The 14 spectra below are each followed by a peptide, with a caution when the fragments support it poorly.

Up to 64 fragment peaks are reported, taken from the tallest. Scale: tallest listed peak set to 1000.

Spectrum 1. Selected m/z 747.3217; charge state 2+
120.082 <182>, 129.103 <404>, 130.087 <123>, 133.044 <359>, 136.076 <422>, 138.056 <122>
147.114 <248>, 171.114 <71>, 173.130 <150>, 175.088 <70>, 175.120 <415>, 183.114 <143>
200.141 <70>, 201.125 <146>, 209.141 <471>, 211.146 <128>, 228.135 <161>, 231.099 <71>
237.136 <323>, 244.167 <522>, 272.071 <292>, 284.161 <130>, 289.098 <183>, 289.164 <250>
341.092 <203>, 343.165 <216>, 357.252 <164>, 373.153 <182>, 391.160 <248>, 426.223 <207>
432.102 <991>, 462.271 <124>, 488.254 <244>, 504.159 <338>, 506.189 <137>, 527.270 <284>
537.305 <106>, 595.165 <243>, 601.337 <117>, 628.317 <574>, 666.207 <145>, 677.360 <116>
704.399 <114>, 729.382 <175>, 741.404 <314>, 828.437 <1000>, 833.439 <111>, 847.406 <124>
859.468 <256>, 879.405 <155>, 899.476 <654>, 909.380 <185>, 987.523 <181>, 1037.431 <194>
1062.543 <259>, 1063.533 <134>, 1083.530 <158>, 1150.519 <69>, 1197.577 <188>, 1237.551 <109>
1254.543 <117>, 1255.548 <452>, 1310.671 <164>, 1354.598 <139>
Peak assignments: y8 (828.44); b3 (432.10); y9 (899.48); y6 (628.32); imm Y (136.08); y1 (175.12); a1 (133.04); y7 (741.40); b2 (272.07); y5 (527.27); y10 (1062.54); y3 (289.16); b4 (595.17); y4 (426.22); internal SL-CO (173.13); internal SL (201.13); b5 (666.21); internal SL-H2O (183.11)
Suggested sequence: C(+57.02)Q(-17.03)C(+57.02)YASLTTHGGR
Confidence: 75%

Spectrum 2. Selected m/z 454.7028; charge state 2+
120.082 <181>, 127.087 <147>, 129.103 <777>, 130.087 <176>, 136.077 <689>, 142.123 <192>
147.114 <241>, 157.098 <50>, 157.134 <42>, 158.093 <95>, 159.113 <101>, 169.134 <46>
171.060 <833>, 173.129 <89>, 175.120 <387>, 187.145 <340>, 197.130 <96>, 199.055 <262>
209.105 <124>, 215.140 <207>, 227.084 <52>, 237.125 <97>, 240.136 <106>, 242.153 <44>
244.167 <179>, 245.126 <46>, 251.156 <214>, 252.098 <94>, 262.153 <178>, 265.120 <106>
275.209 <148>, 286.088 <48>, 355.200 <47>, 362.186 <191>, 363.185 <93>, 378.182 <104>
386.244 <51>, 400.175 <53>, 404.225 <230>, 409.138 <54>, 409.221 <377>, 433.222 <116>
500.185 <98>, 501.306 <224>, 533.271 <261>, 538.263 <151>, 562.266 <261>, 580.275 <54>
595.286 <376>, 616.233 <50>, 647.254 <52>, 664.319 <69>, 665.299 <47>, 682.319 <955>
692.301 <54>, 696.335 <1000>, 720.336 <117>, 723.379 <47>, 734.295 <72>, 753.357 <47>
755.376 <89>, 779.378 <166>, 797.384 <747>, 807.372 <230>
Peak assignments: no ion series assigned
Suggested sequence: unknown

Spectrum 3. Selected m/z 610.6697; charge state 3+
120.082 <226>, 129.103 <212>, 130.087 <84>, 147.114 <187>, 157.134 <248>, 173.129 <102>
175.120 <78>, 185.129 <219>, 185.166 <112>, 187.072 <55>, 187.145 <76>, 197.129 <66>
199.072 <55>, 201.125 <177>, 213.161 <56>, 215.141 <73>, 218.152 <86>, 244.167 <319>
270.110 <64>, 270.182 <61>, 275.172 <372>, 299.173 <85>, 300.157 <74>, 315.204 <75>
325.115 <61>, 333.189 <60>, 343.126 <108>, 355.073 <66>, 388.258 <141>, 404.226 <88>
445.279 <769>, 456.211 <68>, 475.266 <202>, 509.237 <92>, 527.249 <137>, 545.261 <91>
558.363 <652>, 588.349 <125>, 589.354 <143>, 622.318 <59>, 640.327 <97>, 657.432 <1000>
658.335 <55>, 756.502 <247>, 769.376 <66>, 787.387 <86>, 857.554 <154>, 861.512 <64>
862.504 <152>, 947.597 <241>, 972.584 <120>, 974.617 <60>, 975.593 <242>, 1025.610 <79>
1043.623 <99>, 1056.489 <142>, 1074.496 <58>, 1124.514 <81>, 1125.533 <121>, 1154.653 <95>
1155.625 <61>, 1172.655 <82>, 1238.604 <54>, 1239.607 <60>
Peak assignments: y7 (657.43); y5 (445.28); y6 (558.36); y3 (275.17); a2 (157.13); y8 (756.50); b2 (185.13); y1-H2O (129.10); y1 (147.11); y2-NH3 (201.13); y9 (857.55); b11-H2O (1056.49); y4 (388.26); b6-H2O (527.25); y10 (972.58); internal VI-CO (185.17); y11 (1043.62); b7-H2O (640.33); y12-H2O (1154.65); b6 (545.26); y2 (218.15); b8 (787.39); internal GIGA (299.17); y1-NH3 (130.09); y12 (1172.66); y11-H2O (1025.61); internal TI-CO (187.15); b3 (300.16); internal TI (215.14); internal TI-H2O (197.13); b8-H2O (769.38); y12-NH3 (1155.63); internal VIG (270.18); b11 (1074.50); internal VI (213.16); b7 (658.34); internal AD (187.07)
Suggested sequence: LADGSTIEADTVVIGIGAK
Confidence: 99%

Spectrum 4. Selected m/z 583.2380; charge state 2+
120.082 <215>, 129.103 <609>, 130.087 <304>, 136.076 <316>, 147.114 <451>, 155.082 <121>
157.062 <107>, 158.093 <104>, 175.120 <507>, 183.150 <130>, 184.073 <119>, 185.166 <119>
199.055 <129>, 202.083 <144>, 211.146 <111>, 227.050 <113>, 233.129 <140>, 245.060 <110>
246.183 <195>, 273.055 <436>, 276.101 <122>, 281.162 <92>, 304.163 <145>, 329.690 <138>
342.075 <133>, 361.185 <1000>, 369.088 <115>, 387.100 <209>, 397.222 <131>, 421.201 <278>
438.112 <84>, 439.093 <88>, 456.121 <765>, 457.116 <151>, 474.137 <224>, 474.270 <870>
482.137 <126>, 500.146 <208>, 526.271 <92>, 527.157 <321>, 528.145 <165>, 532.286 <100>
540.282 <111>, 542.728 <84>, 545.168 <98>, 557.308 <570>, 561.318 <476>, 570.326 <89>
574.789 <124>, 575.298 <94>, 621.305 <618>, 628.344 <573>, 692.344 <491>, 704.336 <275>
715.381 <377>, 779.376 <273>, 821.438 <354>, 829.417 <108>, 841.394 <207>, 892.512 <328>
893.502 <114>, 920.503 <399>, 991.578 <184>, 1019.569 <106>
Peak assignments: y3 (361.19); y4 (474.27); b4-H2O (456.12); y5 (621.31); y6-CH4SO (628.34); y5-CH4SO (557.31); y1 (175.12); y6 (692.34); b2 (273.06); y7-CH4SO (715.38); b5-H2O (527.16); y7 (779.38); b3 (387.10); b5-NH3 (528.15); y2 (304.16); internal NS (202.08); internal NS-H2O (184.07); b3-H2O (369.09); a2 (245.06); y8-CH4SO (829.42); y1-NH3 (158.09); b5 (545.17)
Suggested sequence: C(+39.99)ENSAM(+15.99)LGER
Confidence: 75%

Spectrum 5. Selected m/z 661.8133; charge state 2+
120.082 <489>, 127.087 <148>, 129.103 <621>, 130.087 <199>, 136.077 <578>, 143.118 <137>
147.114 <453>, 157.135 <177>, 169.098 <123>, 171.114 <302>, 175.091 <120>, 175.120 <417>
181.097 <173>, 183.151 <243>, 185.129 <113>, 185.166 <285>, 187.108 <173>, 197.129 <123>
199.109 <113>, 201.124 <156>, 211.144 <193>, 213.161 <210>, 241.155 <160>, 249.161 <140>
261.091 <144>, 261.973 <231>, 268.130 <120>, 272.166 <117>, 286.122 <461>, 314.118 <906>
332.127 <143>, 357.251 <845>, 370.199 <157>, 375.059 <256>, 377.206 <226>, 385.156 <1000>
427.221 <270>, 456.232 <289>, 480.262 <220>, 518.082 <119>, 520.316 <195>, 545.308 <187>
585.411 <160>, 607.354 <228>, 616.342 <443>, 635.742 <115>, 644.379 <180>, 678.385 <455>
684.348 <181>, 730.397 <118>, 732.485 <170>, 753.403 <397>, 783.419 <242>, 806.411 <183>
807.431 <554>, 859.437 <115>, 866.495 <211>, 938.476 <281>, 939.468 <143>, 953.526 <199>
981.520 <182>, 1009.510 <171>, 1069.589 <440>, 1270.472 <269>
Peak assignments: b4 (385.16); b3 (314.12); y3 (357.25); y1-H2O (129.10); imm Y (136.08); y7 (807.43); a3 (286.12); y6 (678.39); y1 (147.11); y8 (938.48); y5 (607.35); y1-NH3 (130.09); y4 (520.32); y9 (1009.51); internal AME (332.13)
Suggested sequence: C(+39.99)GIAMEASYPIK
Confidence: 70%

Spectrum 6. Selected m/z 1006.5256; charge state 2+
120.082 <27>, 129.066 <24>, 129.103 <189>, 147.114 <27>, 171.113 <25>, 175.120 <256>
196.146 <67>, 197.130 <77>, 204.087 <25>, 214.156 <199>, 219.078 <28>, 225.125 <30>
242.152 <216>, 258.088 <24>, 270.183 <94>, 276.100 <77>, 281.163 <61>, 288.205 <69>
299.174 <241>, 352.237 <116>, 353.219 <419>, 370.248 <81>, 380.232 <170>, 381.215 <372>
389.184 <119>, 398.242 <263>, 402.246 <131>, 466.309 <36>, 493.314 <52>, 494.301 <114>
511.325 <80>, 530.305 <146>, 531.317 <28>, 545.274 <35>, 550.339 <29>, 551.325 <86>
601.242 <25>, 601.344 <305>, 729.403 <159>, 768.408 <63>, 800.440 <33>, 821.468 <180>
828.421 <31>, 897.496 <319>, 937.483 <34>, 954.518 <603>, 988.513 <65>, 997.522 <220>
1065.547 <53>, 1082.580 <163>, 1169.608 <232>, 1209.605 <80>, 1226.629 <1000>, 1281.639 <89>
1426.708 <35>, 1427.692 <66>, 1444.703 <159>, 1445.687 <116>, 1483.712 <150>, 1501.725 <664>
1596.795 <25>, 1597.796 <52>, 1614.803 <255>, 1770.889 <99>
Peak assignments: y12 (1226.63); y14 (1501.73); y9 (954.52); b4-NH3 (381.22); y8 (897.50); y5 (601.34); b4 (398.24); y1 (175.12); y15 (1614.80); b3 (299.17); y11 (1169.61); precursor-H2O(2+) (997.52); b2 (242.15); a2 (214.16); b4-H2O (380.23); y10 (1082.58); y6 (729.40); y13 (1444.70); y14-H2O (1483.71); y4 (530.31); y3 (402.25); internal IGW(+31.99) (389.18); b5-NH3 (494.30); y17 (1770.89); internal IGV (270.18); b6-NH3 (551.33); a4 (370.25); y12-NH3 (1209.61); b5 (511.33); internal GW(+31.99) (276.10); y2 (288.21); b7-H2O (768.41); b3-H2O (281.16); y10-NH3 (1065.55); y15-NH3 (1597.80); b5-H2O (493.31); y9-NH3 (937.48); y7 (800.44); b2-NH3 (225.13); b6-H2O (550.34); internal IG (171.11); y15-H2O (1596.80)
Suggested sequence: QIGVIGW(+31.99)GSQGPAQAQNLR
Confidence: 90%
Taxon: Arabidopsis thaliana

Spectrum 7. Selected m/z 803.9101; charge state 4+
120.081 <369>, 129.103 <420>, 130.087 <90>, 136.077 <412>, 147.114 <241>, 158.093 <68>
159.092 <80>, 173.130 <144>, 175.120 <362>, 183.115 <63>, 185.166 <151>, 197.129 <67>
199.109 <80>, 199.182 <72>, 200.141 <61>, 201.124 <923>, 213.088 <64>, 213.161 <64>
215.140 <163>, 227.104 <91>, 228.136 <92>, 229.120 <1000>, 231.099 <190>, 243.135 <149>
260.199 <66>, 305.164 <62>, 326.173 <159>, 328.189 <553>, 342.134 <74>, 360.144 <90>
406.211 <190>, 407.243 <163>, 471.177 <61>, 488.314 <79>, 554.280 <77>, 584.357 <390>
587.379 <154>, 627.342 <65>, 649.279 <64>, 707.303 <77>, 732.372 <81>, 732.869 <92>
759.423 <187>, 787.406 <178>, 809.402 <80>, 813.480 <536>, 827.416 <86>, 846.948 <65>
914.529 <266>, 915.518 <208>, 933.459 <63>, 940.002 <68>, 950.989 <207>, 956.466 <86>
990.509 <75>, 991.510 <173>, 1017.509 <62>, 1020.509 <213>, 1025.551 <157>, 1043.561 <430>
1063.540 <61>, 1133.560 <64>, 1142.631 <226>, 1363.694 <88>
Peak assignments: b2 (229.12); a2 (201.12); b3 (328.19); y7 (813.48); y9 (1043.56); y1-H2O (129.10); y8 (914.53); y1 (147.11); y10 (1142.63); internal ET (231.10); y7(2+) (407.24); internal IE-CO (215.14); internal PEV (326.17); y9-H2O (1025.55); y5 (587.38); internal LV-CO (185.17); internal IE (243.14); internal QV (228.14); internal PE (227.10); internal EET (360.14); y1-NH3 (130.09); internal TP (199.11); y4 (488.31); internal EET-H2O (342.13); y2 (260.20); b11(2+) (627.34); internal ET-H2O (213.09); internal LV (213.16); internal QV-CO (200.14)
Suggested sequence: DLVVEETEKPIEETEEAQVETPEVVEIK picked at isotope +1
Confidence: 90%
Taxon: Arabidopsis thaliana

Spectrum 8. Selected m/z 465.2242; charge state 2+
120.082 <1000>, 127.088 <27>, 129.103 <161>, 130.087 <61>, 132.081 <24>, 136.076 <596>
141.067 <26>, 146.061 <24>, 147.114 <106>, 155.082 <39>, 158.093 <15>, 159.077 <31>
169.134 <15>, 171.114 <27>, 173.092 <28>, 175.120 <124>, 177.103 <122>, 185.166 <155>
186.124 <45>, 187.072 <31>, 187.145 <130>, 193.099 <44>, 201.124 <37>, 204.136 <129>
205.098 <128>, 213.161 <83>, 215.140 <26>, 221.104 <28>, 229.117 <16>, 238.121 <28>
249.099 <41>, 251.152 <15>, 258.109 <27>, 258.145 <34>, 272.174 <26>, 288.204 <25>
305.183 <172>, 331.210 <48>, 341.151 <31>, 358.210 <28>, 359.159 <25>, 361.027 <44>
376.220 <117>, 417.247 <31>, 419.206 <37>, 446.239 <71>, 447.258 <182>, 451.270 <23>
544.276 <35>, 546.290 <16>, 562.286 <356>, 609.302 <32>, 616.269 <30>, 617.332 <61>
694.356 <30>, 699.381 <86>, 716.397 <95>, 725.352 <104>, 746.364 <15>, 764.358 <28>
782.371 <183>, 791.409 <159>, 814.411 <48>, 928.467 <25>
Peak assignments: imm F (120.08); imm Y (136.08); y6 (562.29); y8 (782.37); y5 (447.26); y3 (305.18); y1-H2O (129.10); y2 (204.14); b2 (205.10); a2 (177.10); y4 (376.22); y1 (147.11); y7 (725.35); y1-NH3 (130.09); y2-H2O (186.12); internal AT-H2O (155.08); y6-H2O (544.28); internal TG (159.08); internal N(+0.98)A (187.07); y4-H2O (358.21); y8-H2O (764.36); internal AT (173.09); internal N(+0.98)AA (258.11); internal TG-H2O (141.07); internal N(+0.98)AAT (359.16)
Suggested sequence: FGYN(+0.98)AATGK
Confidence: 99%

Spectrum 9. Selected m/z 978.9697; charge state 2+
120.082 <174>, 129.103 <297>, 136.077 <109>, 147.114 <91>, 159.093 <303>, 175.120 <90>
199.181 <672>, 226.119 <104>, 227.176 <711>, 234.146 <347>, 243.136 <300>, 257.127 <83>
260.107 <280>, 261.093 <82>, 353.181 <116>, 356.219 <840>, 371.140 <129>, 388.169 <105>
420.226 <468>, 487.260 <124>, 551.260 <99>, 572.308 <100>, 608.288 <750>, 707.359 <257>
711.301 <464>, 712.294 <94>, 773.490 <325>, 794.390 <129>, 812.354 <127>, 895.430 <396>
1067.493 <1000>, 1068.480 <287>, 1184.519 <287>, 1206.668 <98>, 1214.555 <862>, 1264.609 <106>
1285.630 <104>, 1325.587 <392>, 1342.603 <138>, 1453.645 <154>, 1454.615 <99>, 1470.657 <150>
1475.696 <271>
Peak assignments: y10 (1067.49); y11 (1214.56); b3 (356.22); y5 (608.29); b2 (227.18); a2 (199.18); y3 (420.23); y8 (895.43); y12-NH3 (1325.59); y2 (234.15); imm W (159.09); internal LE (243.14); y1-H2O (129.10); internal MQ (260.11); y6 (707.36); imm F (120.08); y13-NH3 (1453.65); y13 (1470.66); y12 (1342.60); y7 (794.39); b4 (487.26); internal MQQ (388.17); y4 (551.26); y1 (147.11); internal QQ (257.13); internal EM (261.09)
Suggested sequence: LLEMQQFGDTSVGMWSK
Confidence: 99%

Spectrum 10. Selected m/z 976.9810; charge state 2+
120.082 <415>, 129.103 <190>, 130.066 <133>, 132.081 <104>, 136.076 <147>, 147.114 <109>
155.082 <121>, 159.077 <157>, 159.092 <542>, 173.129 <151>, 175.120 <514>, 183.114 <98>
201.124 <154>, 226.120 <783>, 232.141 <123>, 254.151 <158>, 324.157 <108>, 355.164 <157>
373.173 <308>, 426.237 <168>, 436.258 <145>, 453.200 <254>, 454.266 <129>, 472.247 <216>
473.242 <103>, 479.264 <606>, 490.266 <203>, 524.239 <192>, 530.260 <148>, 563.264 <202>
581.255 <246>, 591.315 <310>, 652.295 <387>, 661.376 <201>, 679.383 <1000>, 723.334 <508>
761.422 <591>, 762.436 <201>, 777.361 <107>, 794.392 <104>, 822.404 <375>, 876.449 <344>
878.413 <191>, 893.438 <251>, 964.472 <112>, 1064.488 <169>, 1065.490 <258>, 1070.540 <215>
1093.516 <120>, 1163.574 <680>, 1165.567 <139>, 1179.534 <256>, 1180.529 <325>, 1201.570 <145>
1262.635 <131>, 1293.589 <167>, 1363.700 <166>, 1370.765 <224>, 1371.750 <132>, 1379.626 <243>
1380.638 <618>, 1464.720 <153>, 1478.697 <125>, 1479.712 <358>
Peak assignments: y12 iso1 (1380.64); imm W (159.09); y1 (175.12); y13 iso1 (1479.71); b4 (373.17); y9 iso1 (1065.49); y10-H2O(2+) (581.26); y12 (1379.63); b5 (472.25); y5 (563.26); y9-NH3(2+) (524.24); y8 (878.41); y9 (1064.49); b2 (159.08); b4-H2O (355.16); y13 (1478.70); y2 (232.14); y7 (777.36)
Suggested sequence: TGVDVVSLDWTVDMAEGR picked at isotope +3
Confidence: 99%

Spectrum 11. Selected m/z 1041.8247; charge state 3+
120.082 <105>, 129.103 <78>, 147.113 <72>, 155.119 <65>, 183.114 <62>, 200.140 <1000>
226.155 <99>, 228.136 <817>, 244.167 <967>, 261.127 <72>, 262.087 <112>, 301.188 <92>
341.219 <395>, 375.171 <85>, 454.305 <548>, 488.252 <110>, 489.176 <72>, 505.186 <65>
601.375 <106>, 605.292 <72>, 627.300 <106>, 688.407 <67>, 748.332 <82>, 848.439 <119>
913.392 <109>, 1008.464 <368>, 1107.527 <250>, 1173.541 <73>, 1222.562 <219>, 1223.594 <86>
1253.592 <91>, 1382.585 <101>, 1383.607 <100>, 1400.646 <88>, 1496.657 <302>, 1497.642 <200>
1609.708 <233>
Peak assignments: a2 (200.14); y2 (244.17); b2 (228.14); y4 (454.31); b3 (341.22); y8 (1008.46); y12 (1496.66); y9 (1107.53); y13 (1609.71); y10 (1222.56); y7 (848.44); b4 (488.25); y5 (601.38); b11(2+) (627.30); imm F (120.08); y11 (1382.59); b23(2+) (1383.61); y2-H2O (226.16); y5(2+) (301.19); b11 (1253.59); b12 (1400.65); y1-H2O (129.10); internal NC(+57.02)DV (489.18); y1 (147.11); internal IM(+15.99) (261.13); y6 (688.41)
Suggested sequence: NLIM(+15.99)EDSPSHIFLLNC(+57.02)DVC(+57.02)C(+57.02)SFPLPK picked at isotope +1
Confidence: 98%

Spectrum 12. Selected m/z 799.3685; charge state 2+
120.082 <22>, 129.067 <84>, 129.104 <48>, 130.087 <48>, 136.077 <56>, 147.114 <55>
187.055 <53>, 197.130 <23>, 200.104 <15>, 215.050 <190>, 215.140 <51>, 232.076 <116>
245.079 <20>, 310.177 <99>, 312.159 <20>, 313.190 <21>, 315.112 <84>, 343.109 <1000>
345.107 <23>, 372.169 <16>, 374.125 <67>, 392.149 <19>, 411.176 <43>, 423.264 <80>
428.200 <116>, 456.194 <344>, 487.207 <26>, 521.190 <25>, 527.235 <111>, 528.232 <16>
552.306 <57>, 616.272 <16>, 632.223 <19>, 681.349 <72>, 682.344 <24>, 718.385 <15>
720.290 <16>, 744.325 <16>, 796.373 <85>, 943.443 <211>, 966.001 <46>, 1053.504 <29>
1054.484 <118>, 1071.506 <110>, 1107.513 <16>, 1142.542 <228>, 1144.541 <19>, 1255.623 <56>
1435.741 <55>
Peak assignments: b3 (343.11); b4 (456.19); y9 (1142.54); y7 (943.44); b2 (215.05); y8-NH3 (1054.48); a4 (428.20); b5 (527.24); y8 (1071.51); y2 (310.18); y6 (796.37); a3 (315.11); y3 (423.26); y5 (681.35); y4 (552.31); y10 (1255.62); imm Y (136.08); y1 (147.11); a2 (187.06); y1-H2O (129.10); y1-NH3 (130.09); y8-H2O (1053.50); internal DEEL (487.21); internal FDEE (521.19); imm F (120.08); internal AQL (313.19); internal DE (245.08); internal FDE (392.15); internal AQ (200.10)
Suggested sequence: C(+39.99)AQLAQFDEELYK
Confidence: 75%

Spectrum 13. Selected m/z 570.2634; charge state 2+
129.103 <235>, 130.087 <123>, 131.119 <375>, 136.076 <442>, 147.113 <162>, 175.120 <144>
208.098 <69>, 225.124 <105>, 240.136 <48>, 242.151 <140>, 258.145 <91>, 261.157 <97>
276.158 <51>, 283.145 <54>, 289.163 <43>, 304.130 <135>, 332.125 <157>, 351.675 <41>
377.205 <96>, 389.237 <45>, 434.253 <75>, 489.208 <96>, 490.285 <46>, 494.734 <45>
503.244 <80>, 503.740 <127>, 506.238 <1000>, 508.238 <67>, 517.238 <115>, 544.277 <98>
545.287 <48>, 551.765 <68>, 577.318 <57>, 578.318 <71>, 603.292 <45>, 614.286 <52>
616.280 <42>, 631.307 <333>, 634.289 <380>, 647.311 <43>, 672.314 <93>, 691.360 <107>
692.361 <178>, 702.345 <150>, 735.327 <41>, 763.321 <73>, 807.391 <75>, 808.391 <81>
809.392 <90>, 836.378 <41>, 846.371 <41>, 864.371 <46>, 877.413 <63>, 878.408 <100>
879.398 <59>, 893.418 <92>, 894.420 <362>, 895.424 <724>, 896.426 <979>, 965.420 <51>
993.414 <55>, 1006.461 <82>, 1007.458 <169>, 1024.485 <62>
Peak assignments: b4 (506.24); imm Y (136.08); y5 (634.29); y1-H2O (129.10); y1 (147.11); y1-NH3 (130.09); y3 (377.21); b4-NH3 (489.21); y2-H2O (258.15); b6 (763.32); b8 (993.41); y2 (276.16); a8 (965.42); b7 (864.37); b5 (603.29); y5-H2O (616.28); a6 (735.33); a7 (836.38)
Suggested sequence: RAYDPC(+57.02)TEK
Confidence: 99%

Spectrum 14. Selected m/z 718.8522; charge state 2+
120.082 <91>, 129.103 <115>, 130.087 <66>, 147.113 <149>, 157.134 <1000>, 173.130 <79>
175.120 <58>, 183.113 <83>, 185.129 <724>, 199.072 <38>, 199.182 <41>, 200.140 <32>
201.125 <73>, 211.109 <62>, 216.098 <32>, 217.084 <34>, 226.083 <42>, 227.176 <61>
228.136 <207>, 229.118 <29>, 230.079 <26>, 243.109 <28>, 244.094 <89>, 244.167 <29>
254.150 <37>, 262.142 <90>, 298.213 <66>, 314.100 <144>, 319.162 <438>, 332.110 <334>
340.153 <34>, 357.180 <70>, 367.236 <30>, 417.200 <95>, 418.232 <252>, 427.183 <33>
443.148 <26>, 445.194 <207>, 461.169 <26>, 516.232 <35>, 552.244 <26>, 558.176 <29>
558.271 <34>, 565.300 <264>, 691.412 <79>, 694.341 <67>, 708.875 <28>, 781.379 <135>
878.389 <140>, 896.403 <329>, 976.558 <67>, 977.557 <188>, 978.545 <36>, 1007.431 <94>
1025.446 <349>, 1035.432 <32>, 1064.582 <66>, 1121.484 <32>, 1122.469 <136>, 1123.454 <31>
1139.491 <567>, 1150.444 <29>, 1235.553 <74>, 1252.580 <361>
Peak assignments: a2 (157.13); b2 (185.13); y10 (1139.49); y3 (319.16); y11 (1252.58); y9 (1025.45); internal ES(+27.99)S (332.11); y8 (896.40); y5 (565.30); y4 (418.23); internal LN (228.14); y1 (147.11); internal ES(+27.99)S-H2O (314.10); y8-H2O (878.39); y10-NH3 (1122.47); y7 (781.38); y1-H2O (129.10); y9-H2O (1007.43); imm F (120.08); y2 (262.14); internal NE (244.09); y11-NH3 (1235.55); internal LNE (357.18); y6 (694.34); b3 (298.21); y1-NH3 (130.09); internal IL (227.18); internal NE-H2O (226.08); internal IL-CO (199.18); internal SE-H2O (199.07); internal SE (217.08); internal LN-CO (200.14); y10-H2O (1121.48); internal NE-CO (216.10)
Suggested sequence: AILNES(+27.99)SEFVGDK
Confidence: 90%
Taxon: Arabidopsis thaliana

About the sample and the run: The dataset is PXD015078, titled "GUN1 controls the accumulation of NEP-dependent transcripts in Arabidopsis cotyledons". Sample organism: Arabidopsis thaliana. Proteolytic enzyme: trypsin. MS instrument: Q Exactive.